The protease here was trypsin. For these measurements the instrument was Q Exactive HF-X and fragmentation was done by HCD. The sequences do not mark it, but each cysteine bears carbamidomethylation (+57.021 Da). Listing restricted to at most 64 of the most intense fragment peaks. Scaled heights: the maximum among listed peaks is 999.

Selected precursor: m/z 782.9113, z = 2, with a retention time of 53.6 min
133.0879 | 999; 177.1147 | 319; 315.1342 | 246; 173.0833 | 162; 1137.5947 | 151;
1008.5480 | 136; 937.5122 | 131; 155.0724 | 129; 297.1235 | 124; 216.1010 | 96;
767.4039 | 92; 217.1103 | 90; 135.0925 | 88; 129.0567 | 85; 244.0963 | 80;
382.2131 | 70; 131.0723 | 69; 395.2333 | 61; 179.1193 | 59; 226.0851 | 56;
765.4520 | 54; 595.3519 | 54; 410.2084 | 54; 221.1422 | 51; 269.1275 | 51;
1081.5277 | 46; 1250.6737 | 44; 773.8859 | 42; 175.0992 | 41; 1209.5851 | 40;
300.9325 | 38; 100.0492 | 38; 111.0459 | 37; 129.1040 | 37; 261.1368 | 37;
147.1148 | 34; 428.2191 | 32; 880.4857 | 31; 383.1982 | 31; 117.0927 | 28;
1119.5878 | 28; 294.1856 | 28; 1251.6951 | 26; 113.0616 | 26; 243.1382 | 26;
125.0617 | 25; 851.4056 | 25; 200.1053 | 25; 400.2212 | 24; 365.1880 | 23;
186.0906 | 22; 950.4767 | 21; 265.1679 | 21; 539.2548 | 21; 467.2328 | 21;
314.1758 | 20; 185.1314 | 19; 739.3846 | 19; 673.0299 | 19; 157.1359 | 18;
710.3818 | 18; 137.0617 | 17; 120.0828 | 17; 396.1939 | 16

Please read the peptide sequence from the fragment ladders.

The precursor at m/z 782.9113 with charge 2+ has a neutral mass of 1563.808 Da.

For the y series, read from the C-terminus and start from water plus a proton (19.018):
y1 147.1148: +128.0970 = K
y2 294.1856: +147.0708 = F
y3 395.2333: +101.0477 = T
y5 595.3519: +200.1186 = a mass that would fit L/I + S, or T + V
y6 710.3818: +115.0299 = D
y7 767.4039: +57.0221 = G
y8 880.4857: +113.0818 = L/I
y9 937.5122: +57.0265 = G
y10 1008.5480: +71.0358 = A
y11 1137.5947: +129.0467 = E
y12 1250.6737: +113.0790 = L/I
From the last y ion up to MH+: 314.14 = a mass that would fit Q + W

b series | from N-terminus | start H+ (1.007):
b2 244.0963: +243.0890 = a mass that would fit D + Q, or E + N, or G + W
b3 315.1342: +71.0379 = A
b4 428.2191: +113.0849 = L/I

These steps get as far as {243.0890}ALEAGLGD{200.1186}TFK, leaving the gaps open. I and L are not distinguished.

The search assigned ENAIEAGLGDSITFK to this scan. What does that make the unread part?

The gap of 243.0890 is EN, calculated 243.086.
The gap of 200.1186 is SI, calculated 200.116.
Calculated mass 1563.778 Da; observed 1563.808 Da.

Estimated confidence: confident, 99%
Fragment annotation: F immonium at 120.0828, y1-H2O at 129.1040, y1 at 147.1148, a2 at 216.1010, b2-H2O at 226.0851, b2 at 244.0963, y2 at 294.1856, b3-H2O at 297.1235, int(AIE) at 314.1758, b3 at 315.1342, y3 at 395.2333, a4 at 400.2212, b4-H2O at 410.2084, b4 at 428.2191, b5-H2O at 539.2548, y5 at 595.3519, y6 at 710.3818, y7 at 767.4039, y8 at 880.4857, y9 at 937.5122, y10 at 1008.5480, y11-H2O at 1119.5878, y11 at 1137.5947, y12 at 1250.6737